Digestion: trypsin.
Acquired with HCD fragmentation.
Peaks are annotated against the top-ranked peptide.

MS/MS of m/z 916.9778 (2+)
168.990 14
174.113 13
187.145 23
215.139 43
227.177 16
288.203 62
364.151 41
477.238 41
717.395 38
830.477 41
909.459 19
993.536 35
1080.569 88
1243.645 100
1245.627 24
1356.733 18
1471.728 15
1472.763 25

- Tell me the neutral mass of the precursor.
  Mass (neutral) 1831.941 Da, computed as (m/z − 1.00728) × 2.

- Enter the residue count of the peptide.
  15 residues.

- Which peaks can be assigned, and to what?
  a_2	187.145
b_2	215.139
y_2	288.203
int TFD	364.151
b_4	477.238
y_6	717.395
y_7	830.477
y_8	993.536
y_9	1080.569
y_10	1243.645
y_11	1356.733
y_12	1471.728

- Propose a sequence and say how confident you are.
  ITFDLYSYITNVDIR
Conf.: near certain, 99%

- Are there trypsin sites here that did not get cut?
  Zero.